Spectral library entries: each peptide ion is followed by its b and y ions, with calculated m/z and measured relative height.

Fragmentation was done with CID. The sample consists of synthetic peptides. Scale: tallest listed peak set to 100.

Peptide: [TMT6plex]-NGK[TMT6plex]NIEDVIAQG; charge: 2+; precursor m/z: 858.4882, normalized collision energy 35
344.213: 1 b1
557.835: 11 b6²⁺
615.348: 100 b7²⁺
664.882: 84 b8²⁺
721.424: 98 b9²⁺
756.943: 76 b10²⁺
758.492: 4 b3
820.972: 72 b11²⁺
872.535: 1 b4
985.620: 2 b5
1114.662: 3 b6
1229.689: 5 b7
1328.757: 4 b8
1372.763: 1 y11
1441.842: 4 b9
1512.879: 2 b10

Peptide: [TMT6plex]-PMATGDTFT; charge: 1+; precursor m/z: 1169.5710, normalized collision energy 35
458.263: 9 b2
529.301: 14 b3
630.348: 12 b4
687.370: 5 b5
802.397: 100 b6
903.444: 27 b7
1050.513: 53 b8

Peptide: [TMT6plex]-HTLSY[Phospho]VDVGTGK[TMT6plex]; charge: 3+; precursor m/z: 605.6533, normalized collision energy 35
345.721: 2 y5²⁺
367.229: 1 b1
376.276: 19 y1
433.297: 29 y2
456.215: 17 b5²⁺
505.749: 18 b6²⁺
534.345: 17 y3
563.263: 100 b7²⁺
574.284: 20 y8²⁺
581.361: 5 b3
591.366: 40 y4
612.797: 25 b8²⁺
641.308: 36 b9²⁺
668.393: 3 b4
674.342: 2 y10²⁺
690.435: 4 y5
691.831: 27 b10²⁺
720.342: 6 b11²⁺
805.462: 3 y6
911.423: 2 b5
1010.491: 4 b6
1125.518: 9 b7
1224.586: 5 b8

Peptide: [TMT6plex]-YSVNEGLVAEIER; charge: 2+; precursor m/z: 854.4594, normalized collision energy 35
304.162: 2 y2
358.701: 1 y6²⁺
393.234: 24 b1
415.243: 1 y7²⁺
417.246: 27 y3
443.753: 1 y8²⁺
480.266: 23 b2
546.288: 17 y4
579.334: 19 b3
617.325: 22 y5
658.346: 2 y12²⁺
693.377: 22 b4
716.394: 21 y6
822.419: 100 b5
829.478: 12 y7
879.441: 23 b6
886.499: 65 y8
992.525: 46 b7
1015.542: 17 y9
1091.593: 39 b8
1129.585: 44 y10
1162.631: 21 b9
1228.653: 20 y11
1291.673: 36 b10
1315.685: 56 y12
1404.757: 12 b11
1533.800: 35 b12

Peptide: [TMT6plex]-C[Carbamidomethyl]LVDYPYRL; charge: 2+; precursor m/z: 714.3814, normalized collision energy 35
288.203: 11 y2
390.201: 64 b1
413.708: 2 y6²⁺
451.266: 6 y3
503.285: 66 b2
519.785: 2 y8²⁺
548.319: 21 y4
602.353: 75 b3
648.834: 100 b8²⁺
717.380: 75 b4
826.409: 13 y6
880.444: 43 b5
925.478: 11 y7
1038.562: 13 y8
1140.560: 8 b7

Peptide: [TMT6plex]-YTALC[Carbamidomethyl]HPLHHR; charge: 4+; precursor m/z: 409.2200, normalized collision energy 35
156.593: 4 y2²⁺
175.119: 9 y1
225.122: 2 y3²⁺
266.149: 2 y6³⁺
281.664: 1 y4²⁺
312.178: 9 y2
319.493: 11 y7³⁺
330.190: 11 y5²⁺
357.187: 28 y8³⁺
380.866: 16 y9³⁺
393.234: 18 b1
398.720: 28 y6²⁺
441.567: 8 b9³⁺
449.237: 7 y3
478.735: 100 y7²⁺
487.254: 15 b10³⁺
488.250: 6 b6²⁺
494.281: 17 b2
535.277: 76 y8²⁺
536.776: 13 b7²⁺
562.321: 3 y4
565.318: 51 b3
570.796: 17 y9²⁺
593.318: 6 b8²⁺
621.320: 1 y10²⁺
659.374: 15 y5
661.847: 10 b9²⁺
678.402: 8 b4
838.433: 1 b5